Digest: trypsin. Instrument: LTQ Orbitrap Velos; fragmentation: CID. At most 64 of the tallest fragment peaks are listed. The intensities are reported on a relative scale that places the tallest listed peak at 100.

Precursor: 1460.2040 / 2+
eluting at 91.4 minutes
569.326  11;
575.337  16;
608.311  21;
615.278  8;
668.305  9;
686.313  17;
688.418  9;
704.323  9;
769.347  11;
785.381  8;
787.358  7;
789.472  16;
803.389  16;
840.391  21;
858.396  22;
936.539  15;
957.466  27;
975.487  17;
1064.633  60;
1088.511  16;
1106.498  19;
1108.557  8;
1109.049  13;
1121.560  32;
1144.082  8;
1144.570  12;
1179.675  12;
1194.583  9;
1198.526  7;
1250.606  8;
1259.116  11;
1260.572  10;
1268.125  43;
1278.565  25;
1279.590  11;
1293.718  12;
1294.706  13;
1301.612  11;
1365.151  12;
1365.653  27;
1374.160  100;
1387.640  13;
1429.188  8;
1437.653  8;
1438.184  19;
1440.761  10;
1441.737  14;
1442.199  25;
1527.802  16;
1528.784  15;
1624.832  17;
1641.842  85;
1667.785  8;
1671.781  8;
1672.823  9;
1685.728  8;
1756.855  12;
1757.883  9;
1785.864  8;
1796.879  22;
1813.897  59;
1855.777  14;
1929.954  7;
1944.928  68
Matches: {"TAPDFTATAVMGDNSFNDKFTLSEVLK": "99%"}
Mods: none; Elemental formula: C129H199N31O44S; Theoretical neutral mass: 2918.4008 Da; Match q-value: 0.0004; Measured neutral mass: 2918.393 Da; Order not shown by the fragments: T1-A2, P3-D4, T8-V10, S23-K27
Explained peaks: 575.337 [y5]; 615.278 [b6-H2O]; 686.313 [b7-H2O]; 688.418 [y6]; 704.323 [b7]; 787.358 [b8-H2O]; 789.472 [y7]; 858.396 [b9-H2O]; 936.539 [y8]; 957.466 [b10-H2O]; 975.487 [b10]; 1064.633 [y9]; 1088.511 [b11-H2O]; 1106.498 [b11]; 1108.557 [y20^2+]; 1144.082 [y21^2+]; 1179.675 [y10]; 1194.583 [y22^2+]; 1259.116 [y23-H2O^2+]; 1260.572 [b13-H2O]; 1268.125 [y23^2+]; 1278.565 [b13]; 1293.718 [y11]; 1365.151 [y25-H2O^2+]; 1365.653 [y25-NH3^2+]; 1374.160 [y25^2+]; 1440.761 [y12]; 1527.802 [y13]; 1624.832 [y14-NH3]; 1641.842 [y14]; 1756.855 [y15]; 1796.879 [y16-NH3]; 1813.897 [y16]; 1855.777 [b18]; 1944.928 [y17]